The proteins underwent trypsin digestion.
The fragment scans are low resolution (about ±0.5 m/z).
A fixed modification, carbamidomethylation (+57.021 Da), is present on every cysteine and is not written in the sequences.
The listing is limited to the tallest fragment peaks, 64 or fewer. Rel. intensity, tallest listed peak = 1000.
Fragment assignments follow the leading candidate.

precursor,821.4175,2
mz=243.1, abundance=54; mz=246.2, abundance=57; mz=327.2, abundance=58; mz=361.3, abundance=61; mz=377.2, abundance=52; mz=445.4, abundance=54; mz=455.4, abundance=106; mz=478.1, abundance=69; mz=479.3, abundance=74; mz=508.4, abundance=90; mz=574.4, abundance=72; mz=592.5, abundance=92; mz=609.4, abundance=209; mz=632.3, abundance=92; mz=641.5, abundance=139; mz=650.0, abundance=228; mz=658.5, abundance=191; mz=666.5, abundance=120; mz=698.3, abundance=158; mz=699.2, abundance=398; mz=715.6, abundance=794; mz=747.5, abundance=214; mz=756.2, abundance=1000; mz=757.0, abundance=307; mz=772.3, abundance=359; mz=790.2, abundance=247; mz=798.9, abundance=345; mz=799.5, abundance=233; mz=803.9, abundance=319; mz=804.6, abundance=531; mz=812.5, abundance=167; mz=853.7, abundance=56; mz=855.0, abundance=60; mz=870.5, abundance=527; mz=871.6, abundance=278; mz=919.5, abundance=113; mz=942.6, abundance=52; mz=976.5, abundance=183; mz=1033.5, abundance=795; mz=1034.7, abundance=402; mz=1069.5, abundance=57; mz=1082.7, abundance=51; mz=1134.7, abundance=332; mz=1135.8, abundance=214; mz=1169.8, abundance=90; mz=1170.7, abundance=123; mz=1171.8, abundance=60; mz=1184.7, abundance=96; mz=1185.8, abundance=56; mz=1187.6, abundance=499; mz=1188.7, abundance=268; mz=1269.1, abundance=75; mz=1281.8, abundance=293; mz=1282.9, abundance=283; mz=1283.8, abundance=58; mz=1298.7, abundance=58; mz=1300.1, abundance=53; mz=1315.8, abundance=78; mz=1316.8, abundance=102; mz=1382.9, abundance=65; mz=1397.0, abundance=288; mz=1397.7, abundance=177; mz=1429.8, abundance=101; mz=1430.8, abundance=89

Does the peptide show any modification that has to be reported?
No, none.

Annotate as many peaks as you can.
y2: 246.2
y3: 361.3
y4: 508.4
y5: 609.4
y6: 772.3
y7: 919.5
y8: 976.5
y10: 1187.6
y11: 1315.8
y11++: 658.5
y12: 1429.8
y12++: 715.6
b3: 327.2
b4: 455.4
b6: 666.5
b8: 870.5
b9: 1033.5
b10: 1134.7
b11: 1281.8
b11++: 641.5
b12++: 699.2
y11-NH3: 1298.7
b8-NH3: 853.7
b13++ or y13-H2O++: 756.2
precursor-H2O++: 812.5
b8 isotope: 871.6
b9 isotope: 1034.7
b10 isotope: 1135.8
y10 isotope: 1188.7
b11 isotope: 1282.9
y12 isotope: 1430.8

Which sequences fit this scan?
LVNKPNGFYTFDNL (99%)

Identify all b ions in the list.
b3, b4, b6, b8, b9, b10, b11 and b12.

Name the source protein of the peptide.
4-hydroxy-tetrahydrodipicolinate reductase (dapB, A6QGU7), residues 227 to 240.

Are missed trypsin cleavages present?
No.